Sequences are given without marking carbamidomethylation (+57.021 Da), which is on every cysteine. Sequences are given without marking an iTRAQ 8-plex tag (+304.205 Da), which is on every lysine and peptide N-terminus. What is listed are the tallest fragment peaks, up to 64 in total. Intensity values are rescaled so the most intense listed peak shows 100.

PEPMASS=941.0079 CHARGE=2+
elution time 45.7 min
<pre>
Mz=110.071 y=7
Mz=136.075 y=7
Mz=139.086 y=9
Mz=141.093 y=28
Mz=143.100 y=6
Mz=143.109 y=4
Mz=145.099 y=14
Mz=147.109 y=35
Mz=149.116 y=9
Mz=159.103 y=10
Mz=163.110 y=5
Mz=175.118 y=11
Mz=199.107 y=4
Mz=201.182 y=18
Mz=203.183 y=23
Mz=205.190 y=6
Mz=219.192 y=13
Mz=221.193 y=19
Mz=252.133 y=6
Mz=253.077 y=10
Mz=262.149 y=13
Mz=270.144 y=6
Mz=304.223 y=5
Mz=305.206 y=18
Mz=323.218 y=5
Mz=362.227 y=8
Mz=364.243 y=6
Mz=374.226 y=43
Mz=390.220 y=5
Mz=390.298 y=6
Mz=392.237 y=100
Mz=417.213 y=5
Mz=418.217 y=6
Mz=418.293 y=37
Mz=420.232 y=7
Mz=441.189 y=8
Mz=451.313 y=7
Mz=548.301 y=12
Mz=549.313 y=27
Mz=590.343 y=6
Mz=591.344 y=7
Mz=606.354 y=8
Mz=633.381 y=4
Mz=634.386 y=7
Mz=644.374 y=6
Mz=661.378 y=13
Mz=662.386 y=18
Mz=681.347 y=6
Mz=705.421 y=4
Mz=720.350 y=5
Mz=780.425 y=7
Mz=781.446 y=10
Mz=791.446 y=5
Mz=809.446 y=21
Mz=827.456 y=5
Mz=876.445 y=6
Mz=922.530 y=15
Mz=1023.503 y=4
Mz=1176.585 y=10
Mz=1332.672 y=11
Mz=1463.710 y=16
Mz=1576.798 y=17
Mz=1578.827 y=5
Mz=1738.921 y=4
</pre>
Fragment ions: 175.118 is y1 +R, 262.149 is y2 +S, 720.350 is y6, 876.445 is y8 +GV, 1176.585 is y11 +SNV, 1332.672 is y13 +GV, 1463.710 is y14 +M, 418.293 is b1 +L, 606.354 is b3 +MG, 705.421 is b4 +V, 390.298 is a1
Peptide candidates:
1) LMGVSNVGVSEIESR: near certain, 99%
Modifications: only the fixed ones; Molecular formula: C72[13C]7H137N22[15N]O27S; Monoisotopic mass: 1879.9980 Da; Precursor error: +1.7 ppm; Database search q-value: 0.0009; Source protein: Spectrin alpha chain (C7M84_018870, A0A3R7LUE4); Location: 1778-1792; Taxon: Penaeus vannamei; Order taken from the database: S5-V7, G8-V9, S10-E13

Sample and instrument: The sample was taken from Penaeus vannamei. Sample details: material: hepatopancreas; treatment: white spot syndrome virus infection; time: 12 h post infection. Digestion enzyme: trypsin. Instrument: Q Exactive HF.